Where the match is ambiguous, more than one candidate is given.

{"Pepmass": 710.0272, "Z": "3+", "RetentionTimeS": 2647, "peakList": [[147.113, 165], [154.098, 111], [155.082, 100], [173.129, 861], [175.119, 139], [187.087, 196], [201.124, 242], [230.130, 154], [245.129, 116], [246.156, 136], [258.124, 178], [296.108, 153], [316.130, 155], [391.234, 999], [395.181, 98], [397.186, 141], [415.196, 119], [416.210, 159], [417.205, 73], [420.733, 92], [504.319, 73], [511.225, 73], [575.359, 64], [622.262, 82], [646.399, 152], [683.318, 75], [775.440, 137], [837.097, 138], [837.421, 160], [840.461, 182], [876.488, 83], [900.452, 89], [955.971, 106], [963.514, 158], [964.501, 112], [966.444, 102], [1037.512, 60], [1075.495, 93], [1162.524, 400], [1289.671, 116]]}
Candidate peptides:
- SLQNGTHTPTQSTEAAIPFK: 99%
PTMs: none
Elemental formula: C92H146N26O32
Bonds covered: 12 of 19
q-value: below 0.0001
From protein: Poly(A) RNA polymerase, mitochondrial (Mtpap, Q9D0D3)
Residues: 126-145
Species: Mus musculus
Precursor neutral mass: 2127.060 Da
Order not fixed by the main ion series: S1-L2, N4-T8, P9-T10, P18-F19
Peak labels: 147.113 [y1], 391.234 [y3], 504.319 [y4], 575.359 [y5], 646.399 [y6], 775.440 [y7], 876.488 [y8], 963.514 [y9], 1289.671 [y12], 900.452 [y17++], 201.124 [b2], 1037.512 [b10], 955.971 [y18-NH3++], 173.129 [a2], 245.129 [int PF], 397.186 [int GTHT]

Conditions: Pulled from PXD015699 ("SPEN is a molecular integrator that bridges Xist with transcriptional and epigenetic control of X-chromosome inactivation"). Taxon: Mus musculus. The sample: material: nuclear extract; extract: GFP-trap immunoprecipitate. Proteins were digested with trypsin. Precursors were fragmented using HCD; instrument: Q Exactive HF-X.